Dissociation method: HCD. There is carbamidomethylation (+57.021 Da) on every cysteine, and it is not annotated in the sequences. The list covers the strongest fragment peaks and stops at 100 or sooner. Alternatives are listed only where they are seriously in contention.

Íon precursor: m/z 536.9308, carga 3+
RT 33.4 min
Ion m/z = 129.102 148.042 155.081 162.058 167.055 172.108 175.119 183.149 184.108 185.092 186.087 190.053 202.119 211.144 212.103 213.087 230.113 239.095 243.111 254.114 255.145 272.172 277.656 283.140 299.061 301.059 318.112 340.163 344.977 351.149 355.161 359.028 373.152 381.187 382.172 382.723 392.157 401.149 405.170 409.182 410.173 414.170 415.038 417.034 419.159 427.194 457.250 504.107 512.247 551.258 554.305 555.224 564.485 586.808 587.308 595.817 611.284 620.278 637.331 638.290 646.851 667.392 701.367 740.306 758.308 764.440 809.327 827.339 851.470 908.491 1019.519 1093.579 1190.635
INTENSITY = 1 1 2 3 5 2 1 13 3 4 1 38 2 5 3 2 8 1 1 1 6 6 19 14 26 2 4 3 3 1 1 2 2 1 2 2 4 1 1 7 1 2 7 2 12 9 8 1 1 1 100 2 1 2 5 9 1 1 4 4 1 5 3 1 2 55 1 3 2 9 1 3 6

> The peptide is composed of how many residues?
Peptide length = 15 residues.

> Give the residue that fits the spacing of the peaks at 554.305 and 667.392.
That is a gap of 113.087, so it matches leucine or isoleucine (L/I) (residue mass 113.084).

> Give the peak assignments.
155.081 is int. PG, 162.058 is a1, 175.119 is y1, 183.149 is int. PL-CO, 185.092 is int. SP, 186.087 is int. GQ, 190.053 is b1, 202.119 is int. QT-CO, 211.144 is int. PL, 212.103 is int. QT-H2O, 230.113 is int. QT, 243.111 is int. GQG, 254.114 is b2-CH4SO, 255.145 is y2-NH3, 272.172 is y2, 277.656 is y5^2, 283.140 is int. PGQ, 318.112 is b2, 340.163 is int. PGQG, 355.161 is b3-CH4SO, 382.723 is y7^2, 401.149 is b3-H2O, 419.159 is b3, 427.194 is int. PGQGS, 457.250 is y4, 554.305 is y5, 555.224 is b5-H2O, 586.808 is y12-H2O^2, 587.308 is y12-NH3^2, 595.817 is y12^2, 637.331 is y13-H2O^2, 667.392 is y6, 701.367 is y14-H2O^2, 740.306 is b7-H2O, 758.308 is b7, 764.440 is y7, 827.339 is b8-H2O, 851.470 is y8, 908.491 is y9, 1019.519 is y10-NH3, 1093.579 is y11, 1190.635 is y12

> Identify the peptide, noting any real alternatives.
1. [+42.0106]-M[+15.9949]QTPGQGSPLPGQPR - firm

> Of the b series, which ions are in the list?
b1, b2, b3 and b7.

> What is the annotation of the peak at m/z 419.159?
The signal at m/z 419.159 corresponds to b3, namely the first 3 residues (MQT), charge 1+.

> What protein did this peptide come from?
CHD1 helical C-terminal domain containing protein 1 (CHCT1, Q86WR6), residues 187 to 201.